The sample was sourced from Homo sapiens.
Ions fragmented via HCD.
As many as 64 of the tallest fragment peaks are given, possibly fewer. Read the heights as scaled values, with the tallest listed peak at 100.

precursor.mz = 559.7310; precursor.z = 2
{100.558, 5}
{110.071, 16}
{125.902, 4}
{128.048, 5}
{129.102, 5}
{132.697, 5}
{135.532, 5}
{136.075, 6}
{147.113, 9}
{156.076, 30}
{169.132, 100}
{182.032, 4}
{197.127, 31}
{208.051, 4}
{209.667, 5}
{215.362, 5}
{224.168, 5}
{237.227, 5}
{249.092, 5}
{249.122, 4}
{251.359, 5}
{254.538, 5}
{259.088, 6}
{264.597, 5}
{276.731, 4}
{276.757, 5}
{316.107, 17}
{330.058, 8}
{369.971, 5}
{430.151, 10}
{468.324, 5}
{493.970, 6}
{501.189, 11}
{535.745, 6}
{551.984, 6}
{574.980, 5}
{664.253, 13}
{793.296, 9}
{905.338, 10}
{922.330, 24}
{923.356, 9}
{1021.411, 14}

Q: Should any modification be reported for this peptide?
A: Yes, list carbamidomethylation on C8.

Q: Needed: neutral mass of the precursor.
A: M = (m/z − 1.00728) × 2 = 1117.447 Da.

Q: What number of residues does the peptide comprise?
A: It has 9 residues.

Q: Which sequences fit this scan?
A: PVEEYANC[+57.0215]H
Est. probability: 0.99

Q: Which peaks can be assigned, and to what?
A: 110.071: imm(H), 136.075: imm(Y), 156.076: y1, 169.132: a2, 197.127: b2, 316.107: y2, 430.151: y3, 501.189: y4, 664.253: y5, 793.296: y6, 922.330: y7, 1021.411: y8

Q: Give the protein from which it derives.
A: Serotransferrin (TF, P02787), residues 589 to 597.